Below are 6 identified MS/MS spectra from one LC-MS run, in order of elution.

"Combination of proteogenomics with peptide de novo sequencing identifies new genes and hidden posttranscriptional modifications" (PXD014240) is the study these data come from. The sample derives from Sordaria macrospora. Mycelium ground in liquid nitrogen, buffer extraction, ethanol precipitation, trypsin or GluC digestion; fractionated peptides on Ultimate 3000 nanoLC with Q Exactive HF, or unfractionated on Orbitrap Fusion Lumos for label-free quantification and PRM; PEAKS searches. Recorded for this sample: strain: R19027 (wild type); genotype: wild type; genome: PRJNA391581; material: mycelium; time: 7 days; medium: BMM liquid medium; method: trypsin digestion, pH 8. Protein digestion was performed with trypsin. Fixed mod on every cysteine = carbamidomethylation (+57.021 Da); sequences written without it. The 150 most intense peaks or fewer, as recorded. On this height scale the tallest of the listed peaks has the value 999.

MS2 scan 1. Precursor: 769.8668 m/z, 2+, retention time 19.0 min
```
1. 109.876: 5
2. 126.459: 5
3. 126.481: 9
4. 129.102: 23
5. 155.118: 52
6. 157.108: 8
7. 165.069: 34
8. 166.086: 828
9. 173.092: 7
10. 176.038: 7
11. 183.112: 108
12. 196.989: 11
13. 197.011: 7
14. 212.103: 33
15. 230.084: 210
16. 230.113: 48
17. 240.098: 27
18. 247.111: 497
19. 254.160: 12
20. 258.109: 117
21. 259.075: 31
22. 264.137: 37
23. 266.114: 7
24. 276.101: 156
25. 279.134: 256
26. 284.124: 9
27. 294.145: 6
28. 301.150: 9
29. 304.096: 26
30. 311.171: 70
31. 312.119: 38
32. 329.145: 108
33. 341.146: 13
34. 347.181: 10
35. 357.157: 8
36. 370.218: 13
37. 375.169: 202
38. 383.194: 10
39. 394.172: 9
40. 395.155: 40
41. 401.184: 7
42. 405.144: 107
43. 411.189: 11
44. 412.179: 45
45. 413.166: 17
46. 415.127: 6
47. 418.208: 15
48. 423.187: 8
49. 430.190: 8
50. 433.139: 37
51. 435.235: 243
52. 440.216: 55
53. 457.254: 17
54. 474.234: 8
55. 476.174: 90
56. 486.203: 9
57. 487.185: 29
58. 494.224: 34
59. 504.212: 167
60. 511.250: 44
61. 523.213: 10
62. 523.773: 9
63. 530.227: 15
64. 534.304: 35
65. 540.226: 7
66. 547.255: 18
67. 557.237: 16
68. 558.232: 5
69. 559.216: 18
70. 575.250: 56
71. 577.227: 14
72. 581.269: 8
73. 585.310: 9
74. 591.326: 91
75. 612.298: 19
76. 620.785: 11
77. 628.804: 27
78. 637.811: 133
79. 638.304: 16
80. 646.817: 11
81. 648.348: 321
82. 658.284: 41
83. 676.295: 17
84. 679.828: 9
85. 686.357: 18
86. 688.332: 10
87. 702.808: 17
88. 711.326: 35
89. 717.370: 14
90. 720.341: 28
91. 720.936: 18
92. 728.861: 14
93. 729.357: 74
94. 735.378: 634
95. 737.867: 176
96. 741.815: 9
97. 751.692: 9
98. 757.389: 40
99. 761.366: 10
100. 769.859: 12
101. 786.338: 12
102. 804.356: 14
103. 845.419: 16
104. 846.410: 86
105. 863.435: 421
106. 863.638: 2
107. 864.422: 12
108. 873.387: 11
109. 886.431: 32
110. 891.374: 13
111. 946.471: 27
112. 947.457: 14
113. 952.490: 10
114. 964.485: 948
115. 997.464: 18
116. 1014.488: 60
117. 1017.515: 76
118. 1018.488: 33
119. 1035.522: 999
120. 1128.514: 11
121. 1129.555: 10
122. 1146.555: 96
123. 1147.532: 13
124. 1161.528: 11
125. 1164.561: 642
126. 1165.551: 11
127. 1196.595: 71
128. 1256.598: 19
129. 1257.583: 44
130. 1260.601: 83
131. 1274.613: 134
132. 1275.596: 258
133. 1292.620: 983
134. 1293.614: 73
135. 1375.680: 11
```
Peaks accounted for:
964.485,y8+
1035.522,y9+
276.101,b2+
405.144,b3+
504.212,b4+
575.250,b5+
157.108,y1-H2O+
946.471,y8-H2O+
947.457,y8-NH3+
474.234,y8-NH3++
1017.515,y9-H2O+
212.103,b2-CH4SO+
259.075,b2-NH3+
341.146,b3-CH4SO+
440.216,b4-CH4SO+
486.203,b4-H2O+
487.185,b4-NH3+
511.250,b5-CH4SO+
557.237,b5-H2O+
547.255,a5+
737.867,p-CH4SO++
433.139,int. AMDD
Top candidate: QM(ox)EVAMDDTKKAR
Confidence: 85%
Monoisotopic mass: 1537.7229 Da | Precursor mass error: -2.5 ppm | Precursor neutral mass: 1537.719 Da

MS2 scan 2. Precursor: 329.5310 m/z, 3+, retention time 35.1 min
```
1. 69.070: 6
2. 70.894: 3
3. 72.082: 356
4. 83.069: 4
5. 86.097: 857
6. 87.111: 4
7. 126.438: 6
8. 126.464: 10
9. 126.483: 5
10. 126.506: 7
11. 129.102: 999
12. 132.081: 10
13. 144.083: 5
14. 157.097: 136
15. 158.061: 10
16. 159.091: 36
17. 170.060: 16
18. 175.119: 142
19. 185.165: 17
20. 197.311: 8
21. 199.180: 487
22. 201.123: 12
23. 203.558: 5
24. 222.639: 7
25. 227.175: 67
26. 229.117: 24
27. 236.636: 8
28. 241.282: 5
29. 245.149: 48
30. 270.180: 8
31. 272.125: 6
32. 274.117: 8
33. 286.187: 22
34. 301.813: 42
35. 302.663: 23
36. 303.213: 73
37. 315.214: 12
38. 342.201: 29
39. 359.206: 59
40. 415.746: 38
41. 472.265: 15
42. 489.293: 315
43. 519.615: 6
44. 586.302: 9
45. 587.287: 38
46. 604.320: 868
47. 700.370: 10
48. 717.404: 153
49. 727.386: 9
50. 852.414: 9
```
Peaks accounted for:
175.119,y1+
303.213,y2+
489.293,y3+
245.149,y3++
604.320,y4+
302.663,y4++
717.404,y5+
359.206,y5++
415.746,y6++
157.097,b2+
270.180,b3+
286.187,y2-NH3+
472.265,y3-NH3+
236.636,y3-NH3++
587.287,y4-NH3+
129.102,a2+
199.180,int. LI-CO
201.123,int. ID-CO
227.175,int. LI
229.117,int. ID
342.201,int. LID
72.082,V immonium
86.097,L/I immonium
159.091,W immonium
Top candidate: GVLIDWKR
Confidence: 99%
Monoisotopic mass: 985.5709 Da | Precursor mass error: +0.3 ppm | Precursor neutral mass: 985.571 Da

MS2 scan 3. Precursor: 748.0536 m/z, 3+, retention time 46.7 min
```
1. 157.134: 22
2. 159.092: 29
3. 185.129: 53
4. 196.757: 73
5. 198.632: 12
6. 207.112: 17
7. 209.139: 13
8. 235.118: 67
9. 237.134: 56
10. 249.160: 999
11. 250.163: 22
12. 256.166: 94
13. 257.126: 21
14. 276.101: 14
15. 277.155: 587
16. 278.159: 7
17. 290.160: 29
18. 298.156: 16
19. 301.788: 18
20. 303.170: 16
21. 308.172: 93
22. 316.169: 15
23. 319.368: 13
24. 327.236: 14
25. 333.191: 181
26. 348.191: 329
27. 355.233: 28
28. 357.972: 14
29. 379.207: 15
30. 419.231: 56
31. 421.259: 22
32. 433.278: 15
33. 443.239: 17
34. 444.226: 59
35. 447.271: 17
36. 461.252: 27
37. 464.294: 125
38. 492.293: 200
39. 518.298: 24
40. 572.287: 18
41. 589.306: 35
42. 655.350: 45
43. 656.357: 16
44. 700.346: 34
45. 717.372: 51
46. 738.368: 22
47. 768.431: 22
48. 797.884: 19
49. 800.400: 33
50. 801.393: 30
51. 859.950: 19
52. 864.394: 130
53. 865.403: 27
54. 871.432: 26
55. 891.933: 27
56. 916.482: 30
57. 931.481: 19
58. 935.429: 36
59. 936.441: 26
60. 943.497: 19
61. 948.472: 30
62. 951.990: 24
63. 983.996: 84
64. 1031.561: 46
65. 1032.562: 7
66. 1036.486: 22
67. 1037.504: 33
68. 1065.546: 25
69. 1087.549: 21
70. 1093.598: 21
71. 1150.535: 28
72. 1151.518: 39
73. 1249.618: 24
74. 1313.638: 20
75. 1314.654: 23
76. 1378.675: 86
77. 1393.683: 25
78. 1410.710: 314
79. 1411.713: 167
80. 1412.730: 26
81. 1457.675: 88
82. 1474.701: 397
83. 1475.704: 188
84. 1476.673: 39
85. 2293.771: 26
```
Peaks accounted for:
333.191,y2+
461.252,y3+
589.306,y4+
717.372,y5+
864.394,y6+
935.429,y7+
1036.486,y8+
1150.535,y9+
1249.618,y10+
1474.701,y13+
277.155,b2+
348.191,b3+
768.431,b7+
316.169,y2-NH3+
443.239,y3-H2O+
444.226,y3-NH3+
572.287,y4-NH3+
700.346,y5-NH3+
800.400,y6-CH4SO+
1410.710,y13-CH4SO+
1457.675,y13-NH3+
797.884,y14-NH3++
249.160,a2+
157.134,int. AI-CO
185.129,int. AI
209.139,int. VH-CO
235.118,int. HP
237.134,int. VH
256.166,int. AIA
257.126,int. QQ
276.101,int. M(ox)Q
308.172,int. AVH
355.233,int. AIAV
419.231,int. YAIA
159.092,W immonium
250.163,a2+ iso1
278.159,b2+ iso1
865.403,y6+ iso1
1411.713,y13-CH4SO+ iso1
1475.704,y13+ iso1
Top candidate: IYAIAVHPGAVNTAM(ox)QQQWK
Confidence: 99%
Monoisotopic mass: 2241.1365 Da | Precursor mass error: +1.1 ppm | Precursor neutral mass: 2241.139 Da

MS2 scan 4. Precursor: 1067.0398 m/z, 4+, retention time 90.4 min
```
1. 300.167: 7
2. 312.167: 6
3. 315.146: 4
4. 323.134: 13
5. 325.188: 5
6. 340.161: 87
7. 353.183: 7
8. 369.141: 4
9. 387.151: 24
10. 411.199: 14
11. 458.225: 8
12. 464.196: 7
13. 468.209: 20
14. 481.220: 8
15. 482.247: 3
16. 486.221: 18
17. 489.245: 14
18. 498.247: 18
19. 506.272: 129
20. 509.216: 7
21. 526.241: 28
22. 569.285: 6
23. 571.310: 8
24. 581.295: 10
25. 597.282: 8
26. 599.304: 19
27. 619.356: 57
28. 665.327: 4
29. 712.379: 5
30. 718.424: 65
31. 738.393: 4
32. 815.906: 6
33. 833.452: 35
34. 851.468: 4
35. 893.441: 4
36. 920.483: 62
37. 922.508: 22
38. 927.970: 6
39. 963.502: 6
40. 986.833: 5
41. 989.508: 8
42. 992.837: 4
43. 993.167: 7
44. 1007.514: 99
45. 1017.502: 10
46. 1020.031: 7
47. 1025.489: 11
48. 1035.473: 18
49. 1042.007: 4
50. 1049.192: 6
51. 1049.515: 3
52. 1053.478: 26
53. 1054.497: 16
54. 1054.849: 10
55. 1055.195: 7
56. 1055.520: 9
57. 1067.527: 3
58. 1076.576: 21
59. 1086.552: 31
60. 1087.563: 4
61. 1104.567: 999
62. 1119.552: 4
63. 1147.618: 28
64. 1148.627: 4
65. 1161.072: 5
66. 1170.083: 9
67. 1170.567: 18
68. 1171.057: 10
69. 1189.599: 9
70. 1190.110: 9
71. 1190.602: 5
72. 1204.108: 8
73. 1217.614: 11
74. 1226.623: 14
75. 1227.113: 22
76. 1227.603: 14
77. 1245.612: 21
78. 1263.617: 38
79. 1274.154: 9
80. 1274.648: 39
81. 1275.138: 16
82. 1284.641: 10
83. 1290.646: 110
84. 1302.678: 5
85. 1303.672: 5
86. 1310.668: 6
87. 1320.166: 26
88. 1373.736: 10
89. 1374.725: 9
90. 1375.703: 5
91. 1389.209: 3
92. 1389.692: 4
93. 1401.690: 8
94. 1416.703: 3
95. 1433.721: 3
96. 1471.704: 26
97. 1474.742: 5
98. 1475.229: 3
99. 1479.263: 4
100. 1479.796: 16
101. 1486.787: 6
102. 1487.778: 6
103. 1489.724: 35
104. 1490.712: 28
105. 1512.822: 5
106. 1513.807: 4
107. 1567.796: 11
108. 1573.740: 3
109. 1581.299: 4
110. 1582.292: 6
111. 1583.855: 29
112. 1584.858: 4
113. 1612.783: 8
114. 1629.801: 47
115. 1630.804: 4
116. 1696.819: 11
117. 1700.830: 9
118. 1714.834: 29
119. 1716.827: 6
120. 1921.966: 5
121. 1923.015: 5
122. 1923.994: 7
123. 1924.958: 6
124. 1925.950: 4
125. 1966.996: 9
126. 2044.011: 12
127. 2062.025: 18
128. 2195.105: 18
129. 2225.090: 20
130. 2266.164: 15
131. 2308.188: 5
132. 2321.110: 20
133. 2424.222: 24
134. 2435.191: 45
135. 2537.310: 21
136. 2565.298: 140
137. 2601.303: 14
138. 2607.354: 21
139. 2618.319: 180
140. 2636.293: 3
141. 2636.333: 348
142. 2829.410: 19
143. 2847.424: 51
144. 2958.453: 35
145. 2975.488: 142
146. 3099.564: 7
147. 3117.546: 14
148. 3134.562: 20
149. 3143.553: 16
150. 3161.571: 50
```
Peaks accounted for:
506.272,y4+
619.356,y5+
718.424,y6+
833.452,y7+
920.483,y8+
1007.514,y9+
1104.567,y10+
1290.646,y11+
1629.801,y14+
1700.830,y15+
486.221,b4+
599.304,b5+
1053.478,b9+
1263.617,b11+
1489.724,b13+
1714.834,b16+
1924.958,b18+
2062.025,b19+
2225.090,b20+
2565.298,b23+
2636.333,b24+
2847.424,b26+
2975.488,b27+
3161.571,b28+
1581.299,b28++
489.245,y4-NH3+
989.508,y9-H2O+
1086.552,y10-H2O+
1401.690,y12-NH3+
1612.783,y14-NH3+
1302.678,y23-H2O++
353.183,b3-H2O+
468.209,b4-H2O+
581.295,b5-H2O+
1035.473,b9-H2O+
1245.612,b11-H2O+
1471.704,b13-H2O+
1696.819,b16-H2O+
2044.011,b19-H2O+
2321.110,b21-H2O+
1161.072,b21-H2O++
2435.191,b22-NH3+
1217.614,b22-H2O++
1274.154,b23-H2O++
1274.648,b23-NH3++
2618.319,b24-H2O+
2829.410,b26-H2O+
2958.453,b27-NH3+
3143.553,b28-H2O+
458.225,a4+
571.310,a5+
1025.489,a9+
2537.310,a23+
315.146,int. QW
340.161,int. PNQ
387.151,int. PSSD
411.199,int. APNQ
526.241,int. PNQW
738.393,int. PLHYNL
1087.563,y10-H2O+ iso1
1630.804,y14+ iso1
1925.950,b18+ iso1
Top candidate: EQIDLSTEHPLPEPGAPLHYNLLAPNQWPSSDVLPSFR
Confidence: 99%
Monoisotopic mass: 4264.1229 Da | Precursor mass error: +1.7 ppm | Precursor neutral mass: 4264.130 Da

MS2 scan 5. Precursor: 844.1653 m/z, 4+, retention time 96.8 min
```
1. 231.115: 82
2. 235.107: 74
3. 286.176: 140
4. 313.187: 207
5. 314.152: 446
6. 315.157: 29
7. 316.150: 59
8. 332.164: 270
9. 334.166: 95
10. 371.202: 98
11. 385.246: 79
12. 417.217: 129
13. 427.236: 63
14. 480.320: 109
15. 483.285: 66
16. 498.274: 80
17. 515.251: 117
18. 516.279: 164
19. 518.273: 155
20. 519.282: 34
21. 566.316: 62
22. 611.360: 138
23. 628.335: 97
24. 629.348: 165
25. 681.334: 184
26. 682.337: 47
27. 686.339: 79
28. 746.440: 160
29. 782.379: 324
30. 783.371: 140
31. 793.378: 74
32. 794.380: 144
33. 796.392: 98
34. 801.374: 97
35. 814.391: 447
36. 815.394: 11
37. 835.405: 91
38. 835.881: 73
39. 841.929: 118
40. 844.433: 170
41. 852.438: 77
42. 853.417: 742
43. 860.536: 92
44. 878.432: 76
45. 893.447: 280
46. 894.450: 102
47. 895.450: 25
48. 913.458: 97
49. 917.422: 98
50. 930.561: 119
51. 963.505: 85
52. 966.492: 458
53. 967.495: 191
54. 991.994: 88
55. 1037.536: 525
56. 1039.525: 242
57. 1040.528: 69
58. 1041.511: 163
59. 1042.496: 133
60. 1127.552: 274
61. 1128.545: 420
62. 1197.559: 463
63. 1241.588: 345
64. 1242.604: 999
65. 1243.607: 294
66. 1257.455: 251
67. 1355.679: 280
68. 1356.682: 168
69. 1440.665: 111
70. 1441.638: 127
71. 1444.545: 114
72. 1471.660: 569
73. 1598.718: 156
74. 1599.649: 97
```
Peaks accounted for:
371.202,y3+
518.273,y4+
681.334,y5+
782.379,y6+
853.417,y7+
966.492,y8+
1037.536,y9+
1197.559,y10+
1440.665,y12+
1598.718,y14+
231.115,b2+
332.164,b3+
516.279,b5+
835.405,y7-H2O+
314.152,b3-H2O+
427.236,b4-H2O+
498.274,b5-H2O+
611.360,b6-H2O+
286.176,int. TLA
417.217,int. MTLA
315.157,b3-H2O+ iso1
682.337,y5+ iso1
967.495,y8+ iso1
Top candidate: VMTLALPTTTNLADVYASADQCAIATYFSHK
Confidence: 90%
Monoisotopic mass: 3372.6370 Da | Precursor mass error: -1.5 ppm | Precursor neutral mass: 3372.632 Da

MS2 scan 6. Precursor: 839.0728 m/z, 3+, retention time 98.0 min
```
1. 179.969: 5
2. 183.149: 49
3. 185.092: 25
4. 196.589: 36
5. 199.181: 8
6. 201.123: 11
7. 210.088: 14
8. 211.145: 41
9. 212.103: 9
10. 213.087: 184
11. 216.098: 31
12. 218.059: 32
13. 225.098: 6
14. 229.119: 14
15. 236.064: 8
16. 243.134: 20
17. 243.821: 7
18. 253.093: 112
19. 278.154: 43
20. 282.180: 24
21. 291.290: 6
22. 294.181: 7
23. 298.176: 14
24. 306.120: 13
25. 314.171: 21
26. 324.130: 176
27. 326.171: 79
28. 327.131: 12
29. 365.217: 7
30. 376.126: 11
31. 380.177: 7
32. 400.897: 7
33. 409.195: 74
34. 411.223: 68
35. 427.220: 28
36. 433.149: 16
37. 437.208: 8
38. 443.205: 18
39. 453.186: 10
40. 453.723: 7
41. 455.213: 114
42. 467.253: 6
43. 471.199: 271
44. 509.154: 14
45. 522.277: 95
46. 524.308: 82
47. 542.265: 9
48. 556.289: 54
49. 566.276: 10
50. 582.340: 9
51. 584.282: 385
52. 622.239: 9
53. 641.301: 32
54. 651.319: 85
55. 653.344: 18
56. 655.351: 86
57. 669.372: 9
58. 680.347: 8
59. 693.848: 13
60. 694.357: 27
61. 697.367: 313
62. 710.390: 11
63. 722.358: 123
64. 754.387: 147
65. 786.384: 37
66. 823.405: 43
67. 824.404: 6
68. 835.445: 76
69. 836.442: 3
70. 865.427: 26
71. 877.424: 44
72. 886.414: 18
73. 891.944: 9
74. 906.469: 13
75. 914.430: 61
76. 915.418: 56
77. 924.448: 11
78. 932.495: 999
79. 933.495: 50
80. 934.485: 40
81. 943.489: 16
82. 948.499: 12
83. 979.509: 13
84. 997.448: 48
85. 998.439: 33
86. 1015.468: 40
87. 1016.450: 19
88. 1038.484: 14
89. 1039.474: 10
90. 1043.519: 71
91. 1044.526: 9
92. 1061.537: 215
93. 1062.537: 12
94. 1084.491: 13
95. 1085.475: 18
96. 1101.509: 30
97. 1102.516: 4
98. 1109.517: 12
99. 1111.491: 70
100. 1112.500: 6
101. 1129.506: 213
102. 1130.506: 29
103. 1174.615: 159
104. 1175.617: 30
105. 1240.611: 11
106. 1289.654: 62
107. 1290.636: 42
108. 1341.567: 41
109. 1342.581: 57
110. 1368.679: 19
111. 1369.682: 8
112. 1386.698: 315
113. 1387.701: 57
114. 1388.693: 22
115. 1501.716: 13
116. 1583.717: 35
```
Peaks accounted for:
278.154,y2+
409.195,y3+
522.277,y4+
651.319,y5+
722.358,y6+
835.445,y7+
932.495,y8+
1061.537,y9+
1174.615,y10+
1289.654,y11+
1386.698,y12+
693.848,y12++
253.093,b2+
324.130,b3+
471.199,b4+
584.282,b5+
697.367,b6+
754.387,b7+
914.430,b8+
1015.468,b9+
1129.506,b10+
1583.717,b14+
196.589,y3-NH3++
1043.519,y9-H2O+
1368.679,y12-H2O+
306.120,b3-H2O+
453.186,b4-H2O+
566.276,b5-H2O+
997.448,b9-H2O+
1111.491,b10-H2O+
225.098,a2+
443.205,a4+
556.289,a5+
669.372,a6+
1101.509,a10+
183.149,int. PL-CO
185.092,int. PD-CO
201.123,int. DL-CO
211.145,int. PL
212.103,int. NP
213.087,int. PD
216.098,int. TN
218.059,int. GC
229.119,int. DL
243.134,int. LE
282.180,int. PLA
314.171,int. LAE
326.171,int. PDL
327.131,int. NPD
376.126,int. CTN
411.223,int. EPLA
433.149,int. GCTN
455.213,int. PDLE
524.308,int. PLAEL
655.351,int. PLAELM
836.442,y7+ iso1
933.495,y8+ iso1
1044.526,y9-H2O+ iso1
1062.537,y9+ iso1
1102.516,a10+ iso1
1112.500,b10-H2O+ iso1
1130.506,b10+ iso1
1175.617,y10+ iso1
1369.682,y12-H2O+ iso1
1387.701,y12+ iso1
1388.693,y12+ iso2
Top candidate: DHAFIIGCTNPDLEPLAELMMK
Confidence: 99%
Monoisotopic mass: 2514.1957 Da | Precursor mass error: +0.4 ppm | Precursor neutral mass: 2514.197 Da